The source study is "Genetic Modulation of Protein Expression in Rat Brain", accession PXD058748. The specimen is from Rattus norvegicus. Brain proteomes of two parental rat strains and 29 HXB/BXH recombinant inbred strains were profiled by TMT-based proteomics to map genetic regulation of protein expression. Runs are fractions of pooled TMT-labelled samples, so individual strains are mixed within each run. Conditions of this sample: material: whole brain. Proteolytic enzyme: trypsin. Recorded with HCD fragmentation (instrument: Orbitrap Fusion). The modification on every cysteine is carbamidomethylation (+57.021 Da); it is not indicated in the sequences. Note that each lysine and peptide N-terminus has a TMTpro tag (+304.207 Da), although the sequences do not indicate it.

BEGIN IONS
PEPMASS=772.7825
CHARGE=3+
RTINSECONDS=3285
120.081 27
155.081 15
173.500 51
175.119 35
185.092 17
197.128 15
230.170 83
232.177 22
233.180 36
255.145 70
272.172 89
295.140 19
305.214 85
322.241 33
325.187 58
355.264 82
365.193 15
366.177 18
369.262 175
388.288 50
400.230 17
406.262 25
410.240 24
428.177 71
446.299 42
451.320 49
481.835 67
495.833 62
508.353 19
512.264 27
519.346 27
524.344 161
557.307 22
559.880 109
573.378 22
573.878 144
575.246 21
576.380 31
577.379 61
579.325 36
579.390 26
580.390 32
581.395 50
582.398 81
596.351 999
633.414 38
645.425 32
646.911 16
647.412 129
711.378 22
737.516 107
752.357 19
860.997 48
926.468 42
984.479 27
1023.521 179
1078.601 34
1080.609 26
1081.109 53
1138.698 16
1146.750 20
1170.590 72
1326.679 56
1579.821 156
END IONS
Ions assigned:
175.119: y1 +R
272.172: y2 +P
400.230: y3 +Q
596.351: y5 +PV
711.378: y6 +D
926.468: y8 +SQ
1023.521: y9 +P
512.264: y9(2+)
1170.590: y10 +F
1326.679: y12 +GV
1579.821: y15 +PGV
737.516: b1 +K
369.262: b1(2+)
446.299: b3(2+) +PG
495.833: b4(2+) +V
524.344: b5(2+) +G
1146.750: b6 +V
573.878: b6(2+)
647.412: b7(2+) +F
860.997: b11(2+)
255.145: y2-17
579.325: y5-17
155.081: int(PG)
185.092: int(PS)
197.128: int(PV)
325.187: int(PVQ)
410.240: int(PGVGV)
428.177: int(PSQD)
557.307: int(PGVGVF)
120.081: immonium F
305.214: whole tag
Top hit: KPGVGVFPSQDPVQPR
Match confidence: 0.99
Elemental formula: C93[13C]14H172N24[15N]4O28
Precursor error: +0.4 ppm
Explained intensity: 70%
Backbone bonds with an ion: 12 of 15
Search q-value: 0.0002
Source protein: Isoform 2 of Synergin gamma (Synrg, Q9JKC9-2)
Species: Rattus norvegicus
Precursor neutral mass: 2315.326 Da